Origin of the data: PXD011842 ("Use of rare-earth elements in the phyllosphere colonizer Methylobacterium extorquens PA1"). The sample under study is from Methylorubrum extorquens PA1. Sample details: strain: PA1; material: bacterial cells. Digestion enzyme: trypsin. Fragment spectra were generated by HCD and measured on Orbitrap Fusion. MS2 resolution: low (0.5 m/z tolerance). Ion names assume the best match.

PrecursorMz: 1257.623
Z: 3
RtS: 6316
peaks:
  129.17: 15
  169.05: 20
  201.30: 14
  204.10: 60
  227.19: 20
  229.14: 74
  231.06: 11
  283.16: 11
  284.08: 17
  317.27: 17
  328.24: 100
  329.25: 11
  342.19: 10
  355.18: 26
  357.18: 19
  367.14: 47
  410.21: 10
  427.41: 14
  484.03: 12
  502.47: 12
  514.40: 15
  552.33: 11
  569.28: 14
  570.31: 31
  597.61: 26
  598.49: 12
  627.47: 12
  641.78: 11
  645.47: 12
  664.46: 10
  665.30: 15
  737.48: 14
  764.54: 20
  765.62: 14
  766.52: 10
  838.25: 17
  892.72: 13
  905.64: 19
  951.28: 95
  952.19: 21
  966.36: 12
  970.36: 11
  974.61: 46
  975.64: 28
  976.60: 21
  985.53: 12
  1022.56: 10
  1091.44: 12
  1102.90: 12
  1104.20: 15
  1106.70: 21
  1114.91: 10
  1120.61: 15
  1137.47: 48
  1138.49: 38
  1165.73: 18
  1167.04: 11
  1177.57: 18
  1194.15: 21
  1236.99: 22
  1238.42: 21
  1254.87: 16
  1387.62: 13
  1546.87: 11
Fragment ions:
204.10  y2 +GK
317.27  y3 +I
974.61  y9
1137.47  y10 +Y
569.28  y10^2
1546.87  y13 +FYV
951.28  y17^2
229.14  b2 +DL
328.24  b3 +V
427.41  b4 +V
514.40  b5 +S
645.47  b6 +M
129.17  y1-H2O
627.47  b6-H2O
1104.20  b21-H2O^2
1177.57  b22-H2O^2
201.30  a2
838.25  b15^2 or y15^2
975.64  y9 13C
1138.49  y10 13C
Peptide call: DLVVSMLNQTN(+0.98)GLKC(+57.02)PVPEGAFYVYPSC(+57.02)AELIGK
Confidence in the match: possible
Close rivals: DLVVSMLN(+0.98)QTNGLKC(+57.02)PVPEGAFYVYPSC(+57.02)AELIGK (unlikely); DLVVSMLNQ(+0.98)TNGLKC(+57.02)PVPEGAFYVYPSC(+57.02)AELIGK (unlikely)
Measured neutral mass: 3769.847 Da